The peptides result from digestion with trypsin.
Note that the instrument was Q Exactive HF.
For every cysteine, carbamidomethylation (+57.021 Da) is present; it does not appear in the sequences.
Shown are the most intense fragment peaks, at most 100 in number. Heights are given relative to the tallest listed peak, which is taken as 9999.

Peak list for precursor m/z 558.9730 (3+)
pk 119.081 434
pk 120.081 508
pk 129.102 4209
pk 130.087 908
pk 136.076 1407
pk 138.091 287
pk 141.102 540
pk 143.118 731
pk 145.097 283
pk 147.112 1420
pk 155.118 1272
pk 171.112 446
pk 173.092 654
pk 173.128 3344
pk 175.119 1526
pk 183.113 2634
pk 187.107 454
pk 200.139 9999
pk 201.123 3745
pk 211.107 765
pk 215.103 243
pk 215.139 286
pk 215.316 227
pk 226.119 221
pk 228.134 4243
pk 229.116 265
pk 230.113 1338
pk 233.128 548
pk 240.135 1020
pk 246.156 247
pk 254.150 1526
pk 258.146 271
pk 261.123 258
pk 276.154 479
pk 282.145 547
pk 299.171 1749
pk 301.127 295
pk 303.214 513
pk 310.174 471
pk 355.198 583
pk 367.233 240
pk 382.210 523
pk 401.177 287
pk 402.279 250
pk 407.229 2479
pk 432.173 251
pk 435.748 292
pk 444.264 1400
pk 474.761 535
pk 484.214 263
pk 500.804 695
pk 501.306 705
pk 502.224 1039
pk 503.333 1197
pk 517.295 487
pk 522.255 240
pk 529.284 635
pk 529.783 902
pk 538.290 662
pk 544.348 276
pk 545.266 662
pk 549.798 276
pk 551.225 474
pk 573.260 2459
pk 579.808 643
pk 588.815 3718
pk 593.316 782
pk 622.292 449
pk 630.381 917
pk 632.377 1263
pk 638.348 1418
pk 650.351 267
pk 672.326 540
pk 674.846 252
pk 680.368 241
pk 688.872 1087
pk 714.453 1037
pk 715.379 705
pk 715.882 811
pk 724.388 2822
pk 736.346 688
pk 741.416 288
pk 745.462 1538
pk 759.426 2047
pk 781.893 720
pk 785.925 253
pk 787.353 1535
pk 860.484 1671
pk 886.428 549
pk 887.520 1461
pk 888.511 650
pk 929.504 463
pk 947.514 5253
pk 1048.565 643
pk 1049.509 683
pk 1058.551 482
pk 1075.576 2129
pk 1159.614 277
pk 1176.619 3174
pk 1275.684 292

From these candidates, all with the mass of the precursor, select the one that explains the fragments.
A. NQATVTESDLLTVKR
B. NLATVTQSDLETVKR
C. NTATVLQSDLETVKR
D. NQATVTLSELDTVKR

Answer: B

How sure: almost certain
Marked peaks:
y1+	175.119
y2+	303.214
y3+	402.279
y4+	503.333
y5+	632.377
y6+	745.462
y7+	860.484
y8+	947.514
y9+	1075.576
y9++	538.290
y10+	1176.619
y10++	588.815
y11+	1275.684
y11++	638.348
y12++	688.872
y13++	724.388
b2+	228.134
b3+	299.171
y8-H2O+	929.504
y9-NH3+	1058.551
y9-H2O++	529.284
y10-H2O++	579.808
y13-H2O++	715.379
y13-NH3++	715.882
b2-NH3+	211.107
b3-NH3+	282.145
b4-H2O+	382.210
a2+	200.139
AT-CO internal	145.097
AT internal	173.092
TV-CO internal	173.128
TV-H2O internal	183.113
TV internal	201.123
DL internal	229.116
TQ internal	230.113
TQSD internal	432.173